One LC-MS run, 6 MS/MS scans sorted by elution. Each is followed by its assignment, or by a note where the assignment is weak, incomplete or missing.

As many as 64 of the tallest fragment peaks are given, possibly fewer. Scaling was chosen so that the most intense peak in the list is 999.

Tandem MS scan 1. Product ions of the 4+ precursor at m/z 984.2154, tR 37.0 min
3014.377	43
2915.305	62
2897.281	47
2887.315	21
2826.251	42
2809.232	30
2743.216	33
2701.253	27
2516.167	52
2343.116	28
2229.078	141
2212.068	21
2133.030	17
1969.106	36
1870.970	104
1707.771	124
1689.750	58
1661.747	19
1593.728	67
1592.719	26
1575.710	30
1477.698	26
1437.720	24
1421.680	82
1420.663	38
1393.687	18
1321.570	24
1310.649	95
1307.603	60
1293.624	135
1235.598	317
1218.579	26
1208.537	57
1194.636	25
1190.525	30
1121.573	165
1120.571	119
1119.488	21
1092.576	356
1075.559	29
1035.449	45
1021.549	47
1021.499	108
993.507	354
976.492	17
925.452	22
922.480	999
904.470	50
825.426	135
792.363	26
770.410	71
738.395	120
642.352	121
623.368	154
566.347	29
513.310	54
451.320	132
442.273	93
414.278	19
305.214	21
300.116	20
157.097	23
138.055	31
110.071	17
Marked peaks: 110.071 is imm H | 300.116 is int. PSD | 305.214 is cleaved tag | 414.278 is a1 | 442.273 is b1 | 451.320 is y1 | 513.310 is b2 | 566.347 is y2 | 623.368 is y3 | 642.352 is b3 | 738.395 is y4 | 770.410 is b4 | 825.426 is y5 | 904.470 is y6-H2O | 922.480 is y6 | 993.507 is a7 | 1021.499 is b7 | 1021.549 is y7 | 1075.559 is y8-NH3 | 1092.576 is y8 | 1120.571 is b8 | 1121.573 is b8 M+1 | 1218.579 is b9-NH3 | 1235.598 is b9 | 1477.698 is b12 | 1575.710 is b13-NH3 | 1592.719 is b13 | 1689.750 is b14-NH3
Peptide call: (+304.21)-HAEQN(-17.03)GPVDGQGDNPGTQAAEHGADTAVPSDGDK(+304.21) (confidence 70%)

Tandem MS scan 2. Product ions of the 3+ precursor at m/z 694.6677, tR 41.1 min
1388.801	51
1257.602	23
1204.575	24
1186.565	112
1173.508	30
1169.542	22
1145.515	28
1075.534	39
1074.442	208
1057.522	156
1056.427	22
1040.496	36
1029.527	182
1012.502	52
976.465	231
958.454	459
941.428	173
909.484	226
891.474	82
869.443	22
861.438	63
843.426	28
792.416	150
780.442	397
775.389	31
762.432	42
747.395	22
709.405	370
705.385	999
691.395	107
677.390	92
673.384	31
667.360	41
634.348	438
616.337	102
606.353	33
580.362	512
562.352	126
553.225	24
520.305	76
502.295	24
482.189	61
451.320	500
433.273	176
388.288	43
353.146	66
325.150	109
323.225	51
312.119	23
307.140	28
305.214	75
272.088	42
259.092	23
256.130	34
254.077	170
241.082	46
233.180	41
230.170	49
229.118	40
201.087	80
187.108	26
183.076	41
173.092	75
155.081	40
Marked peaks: 173.092 is int. EA-CO | 183.076 is int. EA-H2O | 201.087 is int. EA | 229.118 is int. VE | 241.082 is int. EE-H2O | 259.092 is int. EE | 305.214 is cleaved tag | 433.273 is b1 | 451.320 is y1 | 502.295 is b2-H2O | 520.305 is b2 | 562.352 is y2-H2O | 580.362 is y2 | 606.353 is a3 | 616.337 is b3-H2O | 634.348 is b3 | 677.390 is a4 | 691.395 is y3-H2O | 705.385 is b4 | 709.405 is y3 | 762.432 is y4-H2O | 775.389 is b5-NH3 | 780.442 is y4 | 792.416 is b5 | 861.438 is b6-H3PO4 | 891.474 is y5-H2O | 909.484 is y5 | 976.465 is b7-H3PO4 | 1056.427 is b7-H2O | 1074.442 is b7 | 1075.534 is b8-H3PO4 | 1145.515 is a8 | 1173.508 is b8 | 1204.575 is b9-H3PO4
Peptide call: (+304.21)-QSNASS(+79.97)DVEAEEK(+304.21) (confidence 98%)
Calculated mass: 2080.9811 Da | Protein match: PC4 and SFRS1-interacting protein (Psip1, Q812D1)

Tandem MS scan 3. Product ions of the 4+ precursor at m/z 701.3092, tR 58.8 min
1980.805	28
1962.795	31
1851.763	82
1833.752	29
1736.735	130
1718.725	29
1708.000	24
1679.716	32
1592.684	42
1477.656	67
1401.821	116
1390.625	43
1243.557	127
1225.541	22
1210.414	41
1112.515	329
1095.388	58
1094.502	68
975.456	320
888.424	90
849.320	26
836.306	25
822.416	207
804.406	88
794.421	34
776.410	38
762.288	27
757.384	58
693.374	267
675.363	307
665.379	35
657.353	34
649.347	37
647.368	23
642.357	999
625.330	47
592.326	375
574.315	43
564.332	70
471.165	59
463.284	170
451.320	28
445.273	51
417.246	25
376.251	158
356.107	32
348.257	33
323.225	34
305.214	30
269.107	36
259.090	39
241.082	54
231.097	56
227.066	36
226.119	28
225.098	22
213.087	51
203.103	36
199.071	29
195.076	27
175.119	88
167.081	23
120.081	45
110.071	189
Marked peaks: 110.071 is imm H | 120.081 is imm F | 175.119 is y1 | 203.103 is int. ET-CO | 213.087 is int. DP | 225.098 is int. HS | 226.119 is int. PQ | 231.097 is int. ET | 241.082 is int. EE-H2O | 259.090 is int. EE | 269.107 is int. MH | 305.214 is cleaved tag | 348.257 is a1 | 376.251 is b1 | 417.246 is y3 | 445.273 is b2-H2O | 463.284 is b2 | 471.165 is int. HSMD | 564.332 is a3 | 574.315 is b3-H2O | 592.326 is b3 | 625.330 is y5-NH3 | 642.357 is y5 | 665.379 is a4 | 675.363 is b4-H2O | 693.374 is b4 | 757.384 is y6 | 794.421 is a5 | 804.406 is b5-H2O | 822.416 is b5 | 888.424 is y7 | 975.456 is y8 | 1094.502 is y9-H2O | 1112.515 is y9 | 1225.541 is y10-H2O | 1243.557 is y10 | 1390.625 is y11 | 1477.656 is y12 | 1592.684 is y13 | 1679.716 is y14 | 1718.725 is y15-H2O | 1736.735 is y15 | 1833.752 is y16-H2O | 1851.763 is y16 | 1962.795 is y17-H2O | 1980.805 is y17
Peptide call: (+304.21)-ASETEEN(+0.98)GSDSFMHSMDPQLER (confidence 90%)
Calculated mass: 2801.2081 Da | Protein match: Dynamin-1 (Dnm1, P21575)

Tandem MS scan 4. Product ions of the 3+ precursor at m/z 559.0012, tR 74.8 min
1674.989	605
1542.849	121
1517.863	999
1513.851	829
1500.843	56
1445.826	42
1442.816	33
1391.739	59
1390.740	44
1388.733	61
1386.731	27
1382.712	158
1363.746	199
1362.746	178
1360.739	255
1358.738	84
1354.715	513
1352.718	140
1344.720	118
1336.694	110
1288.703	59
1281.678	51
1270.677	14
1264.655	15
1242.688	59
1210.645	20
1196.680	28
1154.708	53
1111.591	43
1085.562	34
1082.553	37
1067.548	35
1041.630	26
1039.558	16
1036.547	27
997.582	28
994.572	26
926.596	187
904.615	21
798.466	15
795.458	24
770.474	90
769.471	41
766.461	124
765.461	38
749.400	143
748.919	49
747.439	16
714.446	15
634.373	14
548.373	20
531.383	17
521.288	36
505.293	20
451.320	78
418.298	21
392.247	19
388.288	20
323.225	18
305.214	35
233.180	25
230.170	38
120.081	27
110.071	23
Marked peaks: none
Peptide call: no peptide assigned

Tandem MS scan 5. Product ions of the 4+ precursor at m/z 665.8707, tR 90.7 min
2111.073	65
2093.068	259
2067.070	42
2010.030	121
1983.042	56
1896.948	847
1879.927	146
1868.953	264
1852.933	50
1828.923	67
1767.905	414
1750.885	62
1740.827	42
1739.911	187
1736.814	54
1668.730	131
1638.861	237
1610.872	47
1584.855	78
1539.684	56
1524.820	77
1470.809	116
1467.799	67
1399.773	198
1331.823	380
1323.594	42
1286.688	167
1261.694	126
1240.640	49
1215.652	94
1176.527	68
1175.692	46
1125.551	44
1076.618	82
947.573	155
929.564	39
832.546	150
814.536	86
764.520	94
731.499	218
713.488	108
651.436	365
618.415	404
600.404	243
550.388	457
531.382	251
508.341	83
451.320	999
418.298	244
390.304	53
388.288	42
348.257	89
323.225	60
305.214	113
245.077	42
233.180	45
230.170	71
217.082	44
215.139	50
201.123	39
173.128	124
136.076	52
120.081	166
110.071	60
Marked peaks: none
Peptide call: unassigned

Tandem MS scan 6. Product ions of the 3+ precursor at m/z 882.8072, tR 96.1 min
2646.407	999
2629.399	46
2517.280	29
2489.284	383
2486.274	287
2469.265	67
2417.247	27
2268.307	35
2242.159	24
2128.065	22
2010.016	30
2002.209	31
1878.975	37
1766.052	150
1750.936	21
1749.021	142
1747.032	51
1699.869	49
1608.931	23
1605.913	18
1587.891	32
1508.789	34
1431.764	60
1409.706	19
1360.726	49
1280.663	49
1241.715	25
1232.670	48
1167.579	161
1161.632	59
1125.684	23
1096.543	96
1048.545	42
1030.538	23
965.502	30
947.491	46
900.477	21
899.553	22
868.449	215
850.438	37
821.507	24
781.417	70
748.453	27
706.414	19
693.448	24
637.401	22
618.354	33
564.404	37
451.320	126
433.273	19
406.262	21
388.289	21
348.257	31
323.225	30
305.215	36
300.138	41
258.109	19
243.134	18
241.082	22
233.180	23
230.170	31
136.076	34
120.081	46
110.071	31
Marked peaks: 305.215 is cleaved tag | 406.262 is b1 | 451.320 is y1 | 637.401 is y2 | 748.453 is b5 | 850.438 is y11++ | 1508.789 is b13 | 1699.869 is y11 | 1878.975 is b16 | 2010.016 is b17 | 2128.065 is y17 | 2646.407 is precursor
Peptide call: (+304.21)-TLGTAAAGPELAELQEMWK(+304.21) plus a sodium ion in place of a proton (+21.982 Da), site not determined (confidence 40%)

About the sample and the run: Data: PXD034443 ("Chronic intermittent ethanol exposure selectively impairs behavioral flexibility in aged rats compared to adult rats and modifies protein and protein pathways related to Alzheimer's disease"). The sample under study is from Rattus norvegicus. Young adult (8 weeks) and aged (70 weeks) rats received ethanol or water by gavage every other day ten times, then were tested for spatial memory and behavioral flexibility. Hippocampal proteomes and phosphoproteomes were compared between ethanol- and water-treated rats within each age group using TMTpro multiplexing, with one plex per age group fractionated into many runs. The sample: material: hippocampus; time: aged (70 weeks old at start); tmt mix: ethanol gavage and water gavage rats; fraction: 2. Protein cleavage by trypsin. Source instrument: Q Exactive HF.